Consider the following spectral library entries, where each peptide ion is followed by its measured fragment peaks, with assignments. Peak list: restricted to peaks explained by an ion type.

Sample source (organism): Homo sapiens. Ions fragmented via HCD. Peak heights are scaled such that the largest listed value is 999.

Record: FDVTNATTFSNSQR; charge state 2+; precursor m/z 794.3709
[120.08] 195 <imm F> / [175.12] 99 <y1> / [186.09] 19 <int(NA)> / [201.12] 53 <int(VT)> / [215.10] 20 <int(DV)>
[216.10] 102 <int(TN)> / [235.11] 112 <a2> / [263.10] 485 <b2> / [286.15] 20 <y2-NH3> / [287.13] 96 <int(TNA)>
[297.16] 26 <int(VTN-H2O)> / [315.16] 27 <int(VTN)> / [362.17] 126 <b3> / [386.20] 38 <int(VTNA)> / [390.21] 152 <y3>
[445.21] 137 <b4-H2O> / [463.22] 118 <b4> / [504.25] 48 <y4> / [560.23] 54 <b5-NH3> / [577.26] 28 <b5>
[591.28] 326 <y5> / [631.27] 51 <b6-NH3> / [648.29] 153 <b6> / [732.31] 30 <b7-NH3> / [738.35] 393 <y6>
[822.38] 33 <y7-NH3> / [839.40] 622 <y7> / [923.42] 38 <y8-NH3> / [940.45] 999 <y8> / [1011.48] 471 <y9>
[1125.52] 482 <y10> / [1226.58] 463 <y11> / [1325.64] 43 <y12>
Reliability: firm, 99%

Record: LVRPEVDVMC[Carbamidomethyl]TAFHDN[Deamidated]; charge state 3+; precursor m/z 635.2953
[102.06] 67 <imm E> / [104.05] 259 <imm M> / [110.07] 131 <imm H> / [120.08] 279 <imm F> / [133.04] 126 <imm C(cam)>
[173.09] 28 <int(TA)> / [185.16] 95 <a2> / [187.11] 41 <int(VD-CO)> / [199.11] 46 <int(PE-CO)> / [201.12] 69 <int(EV-CO)>
[213.16] 59 <b2> / [215.10] 33 <int(VD)> / [227.10] 39 <int(PE)> / [229.12] 45 <int(EV)> / [253.09] 56 <int(HD)>
[285.13] 81 <int(FH)> / [292.08] 37 <int(MC[Carbamidomethyl])> / [314.17] 30 <int(VDV)> / [333.12] 28 <int(C[Carbamidomethyl]TA)> / [356.17] 31 <int(AFH)>
[369.26] 53 <b3> / [386.13] 338 <y3> / [400.16] 28 <int(FHD)> / [405.23] 159 <b7++> / [424.15] 32 <y7-H2O++>
[433.16] 87 <y7++> / [454.76] 126 <b8++> / [457.22] 42 <int(TAFH)> / [471.20] 27 <int(AFHD)> / [498.68] 35 <y8++>
[533.20] 163 <y4> / [595.36] 86 <b5> / [604.24] 180 <y5> / [629.29] 35 <parent-H2O+++> / [694.43] 52 <b6>
[705.28] 306 <y6> / [809.45] 999 <b7> / [848.29] 52 <y7-NH3> / [865.31] 465 <y7> / [908.52] 718 <b8>
[996.35] 174 <y8> / [1022.54] 27 <b9-NH3> / [1039.56] 206 <b9>
Reliability: firm, 99%

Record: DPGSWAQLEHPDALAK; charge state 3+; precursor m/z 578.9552
[110.07] 330 <imm H> / [129.10] 316 <y1-H2O> / [130.09] 298 <y1-NH3> / [147.11] 463 <y1> / [155.08] 139 <int(PG)>
[159.09] 320 <imm W> / [185.09] 849 <a2> / [195.08] 57 <b2-H2O> / [200.10] 230 <int(AQ)> / [201.12] 156 <y2-NH3>
[213.09] 567 <b2> / [218.15] 243 <y2> / [252.10] 279 <b3-H2O> / [270.11] 338 <b3> / [274.12] 62 <int(SW)>
[284.12] 61 <int(PDA)> / [339.13] 119 <b4-H2O> / [357.14] 267 <b4> / [376.21] 139 <y7++> / [402.27] 233 <y4>
[552.30] 83 <y10-H2O++> / [552.79] 130 <y10-NH3++> / [553.29] 134 <y10-NH3++ iso1> / [573.28] 81 <parent-NH3+++> / [596.82] 999 <y11++>
[614.35] 907 <y6> / [681.35] 110 <y12-NH3++> / [689.86] 608 <y12++> / [733.38] 288 <y13++> / [751.41] 470 <y7>
[761.89] 545 <y14++> / [762.39] 635 <y14++ iso1> / [862.44] 115 <y8-H2O> / [880.46] 373 <y8> / [993.54] 428 <y9>
[1121.61] 101 <y10>
Reliability: firm, 99%

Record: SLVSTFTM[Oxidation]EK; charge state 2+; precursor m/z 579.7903
[120.08] 43 <imm F> / [129.10] 25 <y1-H2O> / [130.09] 15 <y1-NH3> / [147.11] 18 <y1> / [159.11] 35 <int(VS-CO)>
[173.13] 999 <a2> / [187.11] 54 <int(VS)> / [201.12] 692 <b2> / [221.13] 19 <int(TF-CO)> / [249.09] 22 <int(TM[Oxidation])>
[249.12] 15 <int(TF)> / [258.15] 24 <y2-H2O> / [276.15] 25 <y2> / [300.19] 81 <b3> / [359.19] 51 <y3-CH4SO>
[369.21] 15 <b4-H2O> / [377.68] 54 <y6-H2O++> / [378.13] 17 <int(TM[Oxidation]E)> / [387.22] 15 <b4> / [423.19] 67 <y3>
[437.20] 17 <int(STFT)> / [460.24] 68 <y4-CH4SO> / [506.23] 14 <y4-H2O> / [524.24] 126 <y4> / [607.31] 66 <y5-CH4SO>
[671.31] 128 <y5> / [708.36] 81 <y6-CH4SO> / [754.35] 15 <y6-H2O> / [772.35] 156 <y6> / [795.39] 344 <y7-CH4SO>
[841.38] 42 <y7-H2O> / [859.39] 498 <y7> / [894.46] 184 <y8-CH4SO> / [940.45] 30 <y8-H2O> / [948.47] 13 <b9-CH4SO>
[958.46] 290 <y8>
Reliability: firm, 99%